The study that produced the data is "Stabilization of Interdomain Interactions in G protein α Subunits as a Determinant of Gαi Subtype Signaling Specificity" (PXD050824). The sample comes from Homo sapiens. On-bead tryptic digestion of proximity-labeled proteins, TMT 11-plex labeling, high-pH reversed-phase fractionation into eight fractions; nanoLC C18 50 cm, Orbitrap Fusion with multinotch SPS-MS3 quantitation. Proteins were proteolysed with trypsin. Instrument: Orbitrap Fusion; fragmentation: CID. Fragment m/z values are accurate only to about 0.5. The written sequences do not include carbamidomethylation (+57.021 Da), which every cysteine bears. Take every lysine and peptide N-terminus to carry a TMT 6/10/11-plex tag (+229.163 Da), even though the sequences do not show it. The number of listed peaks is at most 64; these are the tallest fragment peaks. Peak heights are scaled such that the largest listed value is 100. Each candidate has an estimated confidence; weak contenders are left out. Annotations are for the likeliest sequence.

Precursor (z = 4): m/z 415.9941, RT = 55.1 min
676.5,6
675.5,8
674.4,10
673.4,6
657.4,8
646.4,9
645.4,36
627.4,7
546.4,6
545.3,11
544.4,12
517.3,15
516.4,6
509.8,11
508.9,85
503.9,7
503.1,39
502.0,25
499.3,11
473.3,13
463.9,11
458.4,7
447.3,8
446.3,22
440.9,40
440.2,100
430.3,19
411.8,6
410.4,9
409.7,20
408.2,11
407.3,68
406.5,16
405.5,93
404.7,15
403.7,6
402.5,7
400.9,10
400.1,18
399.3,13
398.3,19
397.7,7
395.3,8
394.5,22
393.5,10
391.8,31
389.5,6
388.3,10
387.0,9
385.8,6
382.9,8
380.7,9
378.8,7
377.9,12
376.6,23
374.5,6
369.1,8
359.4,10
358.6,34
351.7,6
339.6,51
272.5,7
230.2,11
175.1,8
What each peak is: {"y1+ +R": 175.1, "y5++": 440.2, "y6++ +H": 508.9, "y6+++": 339.6, "b2+ +SI": 430.3, "b3+ +S": 517.3, "b4+ +Q": 645.4, "b5++ +H": 391.8, "b6++ +Y": 473.3, "b3-H2O+": 499.3, "b4-H2O+": 627.4, "b4+ isotope": 646.4}
Best match: SISQHYSKPR (99%)
Monoisotopic mass: 1659.9462 Da | Precursor mass error: +0.6 ppm | Matched intensity: 33% | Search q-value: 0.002 | Protein: RNA polymerase II-associated factor 1 homolog (PAF1, Q8N7H5) | Species: Homo sapiens | Order taken from the database: S1-I2, S7-P9